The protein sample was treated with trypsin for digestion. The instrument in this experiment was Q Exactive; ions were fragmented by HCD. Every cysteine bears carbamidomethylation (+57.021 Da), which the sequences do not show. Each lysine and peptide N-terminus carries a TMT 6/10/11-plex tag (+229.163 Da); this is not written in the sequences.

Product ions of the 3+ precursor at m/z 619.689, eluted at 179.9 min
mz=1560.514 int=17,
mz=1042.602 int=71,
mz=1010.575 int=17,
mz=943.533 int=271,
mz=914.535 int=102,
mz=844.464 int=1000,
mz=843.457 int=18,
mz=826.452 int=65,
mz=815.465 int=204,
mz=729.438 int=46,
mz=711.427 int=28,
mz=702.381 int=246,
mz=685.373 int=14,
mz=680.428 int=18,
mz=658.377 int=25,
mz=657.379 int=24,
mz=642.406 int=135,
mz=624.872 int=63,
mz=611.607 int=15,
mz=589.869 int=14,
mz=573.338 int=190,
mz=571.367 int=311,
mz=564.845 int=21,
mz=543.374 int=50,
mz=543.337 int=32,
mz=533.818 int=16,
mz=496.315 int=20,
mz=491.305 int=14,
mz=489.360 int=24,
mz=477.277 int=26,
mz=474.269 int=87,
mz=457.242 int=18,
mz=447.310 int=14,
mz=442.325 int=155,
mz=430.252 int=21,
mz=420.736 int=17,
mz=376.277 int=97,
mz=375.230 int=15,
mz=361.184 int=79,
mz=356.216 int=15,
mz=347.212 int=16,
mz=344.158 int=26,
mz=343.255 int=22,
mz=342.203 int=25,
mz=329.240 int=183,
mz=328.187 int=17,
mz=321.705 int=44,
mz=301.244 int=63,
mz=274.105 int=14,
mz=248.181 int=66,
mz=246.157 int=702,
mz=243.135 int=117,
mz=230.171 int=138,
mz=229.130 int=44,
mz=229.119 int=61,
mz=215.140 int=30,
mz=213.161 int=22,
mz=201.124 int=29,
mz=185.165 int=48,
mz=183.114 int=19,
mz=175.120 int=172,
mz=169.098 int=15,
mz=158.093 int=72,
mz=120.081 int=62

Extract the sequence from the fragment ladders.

The precursor m/z of 619.689 at charge 3+ translates to a neutral mass of 1856.045 Da.

y series from the C-terminal end, starting value H2O + H+ (19.018):
y1 175.120: +156.102 = R
y2 246.157: +71.037 = A
y3 361.184: +115.027 = D
y4 474.269: +113.085 = L/I
y5 573.338: +99.069 = V
y6 702.381: +129.043 = E
y7 815.465: +113.084 = L/I
y8 914.535: +99.070 = V
MH+ minus the last y ion: 942.52 = an unread stretch

b series, N-terminal end first, starting from the mass of a proton (1.007):
b1 329.240: +328.233 = V with the terminal +229.16
b2 442.325: +113.085 = L/I
b3 571.367: +129.042 = E
b4 642.406: +71.039 = A
b5 729.438: +87.032 = S
b6 844.464: +115.026 = D
b7 943.533: +99.069 = V
b8 1042.602: +99.069 = V

Sequence matched: VIEASDVVLEVLDAR (theoretical mass 1856.046 Da). Caveat: nothing in these steps tells L from I.

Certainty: confident, 99%
Identified fragments:
158.093: y1-NH3
175.120: y1
185.165: int(VL-CO)
201.124: int(EV-CO)
213.161: int(VL)
215.140: int(IE-CO)
229.119: int(EV)
229.130: y2-NH3
230.171: cleaved tag
243.135: int(IE)
246.157: y2
274.105: int(ASD)
301.244: a1
328.187: int(VLD)
329.240: b1
342.203: int(VLE)
344.158: y3-NH3
361.184: y3
442.325: b2
457.242: y4-NH3
474.269: y4
543.374: a3
571.367: b3
573.338: y5
642.406: b4
702.381: y6
711.427: b5-H2O
729.438: b5
815.465: y7
826.452: b6-H2O
844.464: b6
914.535: y8
943.533: b7
1042.602: b8